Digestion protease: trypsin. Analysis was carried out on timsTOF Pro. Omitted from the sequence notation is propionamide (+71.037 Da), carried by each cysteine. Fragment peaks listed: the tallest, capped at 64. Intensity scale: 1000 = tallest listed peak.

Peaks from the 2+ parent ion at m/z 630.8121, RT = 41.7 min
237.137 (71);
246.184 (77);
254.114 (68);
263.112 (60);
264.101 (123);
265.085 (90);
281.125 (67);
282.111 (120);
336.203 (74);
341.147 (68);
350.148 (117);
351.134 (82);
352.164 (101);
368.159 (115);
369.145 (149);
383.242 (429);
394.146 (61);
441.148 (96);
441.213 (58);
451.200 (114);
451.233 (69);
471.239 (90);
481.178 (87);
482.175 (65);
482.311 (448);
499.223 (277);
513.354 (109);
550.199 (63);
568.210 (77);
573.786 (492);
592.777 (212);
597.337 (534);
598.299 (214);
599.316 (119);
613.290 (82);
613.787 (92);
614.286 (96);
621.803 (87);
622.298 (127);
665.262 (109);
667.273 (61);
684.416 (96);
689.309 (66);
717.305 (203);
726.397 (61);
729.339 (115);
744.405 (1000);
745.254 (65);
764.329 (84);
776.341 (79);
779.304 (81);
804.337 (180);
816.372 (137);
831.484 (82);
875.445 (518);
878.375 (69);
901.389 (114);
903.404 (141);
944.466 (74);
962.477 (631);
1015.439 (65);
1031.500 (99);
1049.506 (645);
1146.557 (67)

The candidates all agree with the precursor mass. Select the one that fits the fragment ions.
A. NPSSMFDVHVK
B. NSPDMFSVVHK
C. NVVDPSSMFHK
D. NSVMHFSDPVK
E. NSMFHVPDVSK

Answer: A
The b and y ion matches total 13 for A, 7 for B, 2 for C, 4 for D and 2 for E.

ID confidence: firm, 99%
Peak assignments:
- VH internal, 237.137
- y2+, 246.184
- b3-H2O+, 281.125
- b3-NH3+, 282.111
- VHV internal, 336.203
- DVH internal, 352.164
- b4-H2O+, 368.159
- b4-NH3+, 369.145
- y3+, 383.242
- MFD internal, 394.146
- DVHV internal, 451.233
- SMFD internal, 481.178
- y4+, 482.311
- y10++, 573.786
- y5+, 597.337
- parent-H2O++, 621.803
- parent-NH3++, 622.298
- PSSMFD internal, 665.262
- y6-H2O+, 726.397
- y6+, 744.405
- b7+, 779.304
- y7+, 875.445
- b8+, 878.375
- y8-H2O+, 944.466
- y8+, 962.477
- b9+, 1015.439
- y9-H2O+, 1031.500
- y9+, 1049.506
- y10+, 1146.557